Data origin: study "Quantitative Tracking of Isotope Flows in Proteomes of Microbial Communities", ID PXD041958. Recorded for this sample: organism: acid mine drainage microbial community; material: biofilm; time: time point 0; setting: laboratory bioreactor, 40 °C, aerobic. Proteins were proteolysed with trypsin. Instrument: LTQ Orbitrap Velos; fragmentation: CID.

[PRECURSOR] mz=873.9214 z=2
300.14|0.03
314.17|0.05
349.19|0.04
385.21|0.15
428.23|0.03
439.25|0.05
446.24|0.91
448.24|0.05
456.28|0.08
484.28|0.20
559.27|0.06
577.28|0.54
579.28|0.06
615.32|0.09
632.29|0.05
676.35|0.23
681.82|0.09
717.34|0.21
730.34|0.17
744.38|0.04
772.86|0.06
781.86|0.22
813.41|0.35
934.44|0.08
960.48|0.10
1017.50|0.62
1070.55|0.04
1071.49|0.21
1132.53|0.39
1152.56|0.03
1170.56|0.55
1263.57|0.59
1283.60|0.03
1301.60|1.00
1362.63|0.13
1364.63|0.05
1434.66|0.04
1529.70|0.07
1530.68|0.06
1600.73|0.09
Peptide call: ALEAVMDGFHVMPMAK (0.99)
Precursor mass error: -1.2 ppm
Matched intensity: 94%
Cleavages seen: 14 of 15
Neutral mass: 1745.828 Da
Order not fixed by the main ion series: A1-L2
Annotation: int. PMA (300.14) | b3 (314.17) | y3 (349.19) | b4 (385.21) | y4-H2O (428.23) | y4 (446.24) | a5 (456.28) | b5 (484.28) | y5 (577.28) | b6 (615.32) | y11(2+) (632.29) | y6 (676.35) | y12(2+) (681.82) | y13(2+) (717.34) | b7 (730.34) | y14-H2O(2+) (772.86) | y14(2+) (781.86) | y7 (813.41) | b9 (934.44) | y8 (960.48) | y9 (1017.50) | b10 (1071.49) | y10 (1132.53) | b11-H2O (1152.56) | b11 (1170.56) | y11 (1263.57) | b12-H2O (1283.60) | b12 (1301.60) | y12 (1362.63) | b14 (1529.70) | b15 (1600.73)